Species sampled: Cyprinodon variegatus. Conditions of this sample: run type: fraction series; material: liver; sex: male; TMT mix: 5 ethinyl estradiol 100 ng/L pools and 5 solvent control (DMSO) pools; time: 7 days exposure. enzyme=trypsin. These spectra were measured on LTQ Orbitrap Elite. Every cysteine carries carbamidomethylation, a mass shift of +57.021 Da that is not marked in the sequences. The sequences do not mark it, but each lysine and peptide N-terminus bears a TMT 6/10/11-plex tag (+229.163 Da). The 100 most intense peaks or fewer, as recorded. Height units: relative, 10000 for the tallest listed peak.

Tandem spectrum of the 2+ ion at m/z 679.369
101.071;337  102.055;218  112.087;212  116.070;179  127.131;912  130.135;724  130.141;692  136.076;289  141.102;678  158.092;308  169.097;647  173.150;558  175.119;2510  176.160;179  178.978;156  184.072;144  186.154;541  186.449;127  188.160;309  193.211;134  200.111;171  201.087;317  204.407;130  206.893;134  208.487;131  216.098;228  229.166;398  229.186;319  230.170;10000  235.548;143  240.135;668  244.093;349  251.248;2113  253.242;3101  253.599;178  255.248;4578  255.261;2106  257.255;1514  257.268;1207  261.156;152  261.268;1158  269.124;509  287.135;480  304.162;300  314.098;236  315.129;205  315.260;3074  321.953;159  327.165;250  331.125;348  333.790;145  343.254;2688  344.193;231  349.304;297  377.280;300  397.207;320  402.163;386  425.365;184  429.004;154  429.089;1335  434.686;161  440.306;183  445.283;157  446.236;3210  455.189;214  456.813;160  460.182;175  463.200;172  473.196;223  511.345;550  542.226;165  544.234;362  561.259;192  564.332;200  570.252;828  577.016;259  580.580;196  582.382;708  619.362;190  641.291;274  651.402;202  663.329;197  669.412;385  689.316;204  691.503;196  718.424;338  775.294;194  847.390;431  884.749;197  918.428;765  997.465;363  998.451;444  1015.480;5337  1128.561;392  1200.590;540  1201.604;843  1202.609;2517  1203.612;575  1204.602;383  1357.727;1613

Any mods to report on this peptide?
None to report.

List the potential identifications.
LPAASQDAAER - high

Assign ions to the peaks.
y1+ +R	175.119
y2+ +E	304.162
y4+ +AA	446.236
y5+ +D	561.259
y6+ +Q	689.316
y8+ +AS	847.390
y9+ +A	918.428
y10+ +P	1015.480
b1+ +L	343.254
b2+ +P	440.306
b3+ +A	511.345
b4+ +A	582.382
b5+ +S	669.412
y1-NH3+	158.092
y2-NH3+	287.135
y5-NH3+	544.234
y10-H2O+	997.465
y10-NH3+	998.451
b5-H2O+	651.402
a1+	315.260
p+	1357.727
int PAA	240.135
int QDA	315.129
int PAAS	327.165
int SQD	331.125
int ASQD	402.163
int PAASQD	570.252
imm. Q	101.071
imm. E	102.055
imm. R-NH3	112.087
whole tag	230.170
reporter ion	127.131
reporter ion	130.135
reporter ion	130.141